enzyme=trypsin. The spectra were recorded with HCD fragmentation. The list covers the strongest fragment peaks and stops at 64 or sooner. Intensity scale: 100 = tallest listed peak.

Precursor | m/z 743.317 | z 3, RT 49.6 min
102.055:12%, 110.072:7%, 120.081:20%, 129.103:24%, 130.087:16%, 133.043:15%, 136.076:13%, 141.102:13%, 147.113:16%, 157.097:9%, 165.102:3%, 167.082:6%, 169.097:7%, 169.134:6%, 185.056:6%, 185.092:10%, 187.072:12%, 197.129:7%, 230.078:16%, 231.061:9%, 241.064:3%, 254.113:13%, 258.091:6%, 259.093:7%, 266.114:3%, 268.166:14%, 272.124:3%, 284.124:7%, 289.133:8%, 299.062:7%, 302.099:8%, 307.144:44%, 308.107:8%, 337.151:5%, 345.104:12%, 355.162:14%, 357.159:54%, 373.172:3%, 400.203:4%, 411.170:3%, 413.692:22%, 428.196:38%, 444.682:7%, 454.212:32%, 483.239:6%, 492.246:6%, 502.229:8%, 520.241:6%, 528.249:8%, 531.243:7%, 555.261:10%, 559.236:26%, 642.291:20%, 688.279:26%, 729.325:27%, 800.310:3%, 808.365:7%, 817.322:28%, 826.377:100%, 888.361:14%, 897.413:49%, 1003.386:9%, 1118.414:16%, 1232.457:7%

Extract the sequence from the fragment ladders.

Given a precursor m/z of 743.317 and a charge of 3+, the neutral mass equals 2226.929 Da.

y series, reading in from the C-terminus, initial value water plus a proton (19.018):
y1 147.113: +128.095 = K
y2 307.144: +160.031 = C(+57.02)
y3 454.212: +147.068 = F
y4 555.261: +101.049 = T
y5 642.291: +87.030 = S
y6 729.325: +87.034 = S
y7 826.377: +97.052 = P
y8 897.413: +71.036 = A
MH+ - last y ion: 1330.52 = an open gap

Here is the b series, read from the N-terminus and starting from a proton (1.007):
b2 258.091: +257.084 = a gap that may be C(+57.02) + P, or E + Q (this step gives no order)
b3 357.159: +99.068 = V
b4 428.196: +71.037 = A
b5 559.236: +131.040 = M
b6 688.279: +129.043 = E
b7 817.322: +129.043 = E
b8 888.361: +71.039 = A
b9 1003.386: +115.025 = D
b10 1118.414: +115.028 = D
b11 1232.457: +114.043 = N

The complement of y 897.413 lies 99.07 from b 1232.457: V

These steps get as far as <257.084>VAMEEADDNVAPSSTFC(+57.02)K, leaving the gaps open.

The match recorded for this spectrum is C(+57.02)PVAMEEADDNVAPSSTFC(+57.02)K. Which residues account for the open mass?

C(+57.02)P accounts for the 257.084 gap (calc. 257.083).
The peptide's calculated mass is 2226.923 Da.

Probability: 99%
Fragment ions: 102.055 (immonium E) | 120.081 (immonium F) | 129.103 (y(1)-H2O) | 130.087 (y(1)-NH3) | 133.043 (a(1)) | 141.102 (internal AP-CO) | 147.113 (y(1)) | 157.097 (internal PS-CO) | 167.082 (internal PS-H2O) | 169.097 (internal AP) | 169.134 (internal PV-CO) | 185.092 (internal PS) | 187.072 (internal AD) | 197.129 (internal PV) | 230.078 (internal DN) | 231.061 (internal DD) | 254.113 (internal PSS-H2O) | 258.091 (b(2)) | 259.093 (internal EE) | 268.166 (internal PVA) | 272.124 (internal PSS) | 289.133 (y(2)-H2O) | 302.099 (internal ADD) | 307.144 (y(2)) | 308.107 (internal FC(+57.02)) | 345.104 (internal DDN) | 357.159 (b(3)) | 373.172 (internal PSST) | 400.203 (a(4)) | 413.692 (y(7)++) | 428.196 (b(4)) | 454.212 (y(3)) | 520.241 (internal PSSTF) | 528.249 (internal PVAME) | 531.243 (a(5)) | 555.261 (y(4)) | 559.236 (b(5)) | 642.291 (y(5)) | 688.279 (b(6)) | 729.325 (y(6)) | 808.365 (y(7)-H2O) | 817.322 (b(7)) | 826.377 (y(7)) | 888.361 (b(8)) | 897.413 (y(8)) | 1003.386 (b(9)) | 1118.414 (b(10)) | 1232.457 (b(11))